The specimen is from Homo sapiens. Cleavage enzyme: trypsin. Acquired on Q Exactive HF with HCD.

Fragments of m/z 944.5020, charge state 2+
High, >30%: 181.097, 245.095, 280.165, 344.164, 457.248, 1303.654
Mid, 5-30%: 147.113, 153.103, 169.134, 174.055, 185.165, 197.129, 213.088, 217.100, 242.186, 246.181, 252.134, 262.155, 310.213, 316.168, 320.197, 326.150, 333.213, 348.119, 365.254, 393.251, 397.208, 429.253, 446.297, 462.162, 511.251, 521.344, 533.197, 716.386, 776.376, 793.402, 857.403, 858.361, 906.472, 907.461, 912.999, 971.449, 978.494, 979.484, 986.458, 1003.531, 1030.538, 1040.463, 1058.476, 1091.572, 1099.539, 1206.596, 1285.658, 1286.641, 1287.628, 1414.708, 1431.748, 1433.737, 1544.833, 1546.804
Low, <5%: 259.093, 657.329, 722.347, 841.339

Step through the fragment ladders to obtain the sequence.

The precursor has m/z 944.5020 and charge 2+, which gives a neutral mass of 1886.989 Da.

y series read C-terminus first; origin at water plus a proton (19.018):
y1 147.113: +128.095 = K
y2 246.181: +99.068 = V
y3 333.213: +87.032 = S
y4 446.297: +113.084 = L/I
y(n) 793.402: +347.105 = a gap, left open
y(n) 978.494: +185.092 = perhaps A + N, or G + Q (order unknown)
y(n) 1091.572: +113.078 = L/I
y(n) 1206.596: +115.024 = D
y(n) 1303.654: +97.058 = P
y(n) 1431.748: +128.094 = K
y(n) 1544.833: +113.085 = L/I
Gap between the last y ion and the whole peptide (MH+): 343.16 = a gap, left open

The b ladder begins at 1.007 (a proton) and is read from the N-terminus:
b2 245.095: +244.088 = perhaps D + E, or M(+15.99) + P (order unknown)
b3 344.164: +99.069 = V
b4 457.248: +113.084 = L/I

From these steps alone: <gap 244.088>VLKPDL<gap 185.092><gap 347.105>LSVK. L is written for L/I.

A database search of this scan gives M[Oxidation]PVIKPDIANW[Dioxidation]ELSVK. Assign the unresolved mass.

244.088 = M[Oxidation]P (calculated 244.088)
185.092 = AN (calculated 185.080)
347.105 = W[Dioxidation]E (calculated 347.112)
Its calculated mass is 1886.981 Da, and the precursor gives 1886.989.

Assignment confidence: very likely, 90%
Ions assigned:
y1: 147.11
int. PV-CO: 169.13
b2-CH4SO: 181.10
int. PV: 197.13
int. PD: 213.09
a2: 217.10
int. IK: 242.19
b2: 245.10
y2: 246.18
b3-CH4SO: 280.17
int. PVI: 310.21
a3: 316.17
b3-H2O: 326.15
y3: 333.21
b3: 344.16
int. W[Dioxidation]E: 348.12
b4-CH4SO: 393.25
int. PDIA: 397.21
a4: 429.25
y4: 446.30
b4: 457.25
int. NW[Dioxidation]E: 462.16
int. PDIAN: 511.25
b5-CH4SO: 521.34
int. ANW[Dioxidation]E: 533.20
b11 2+: 657.33
y6-NH3: 776.38
y6: 793.40
y8: 978.49
y9: 1091.57
y10: 1206.60
y11: 1303.65
y12: 1431.75
y13: 1544.83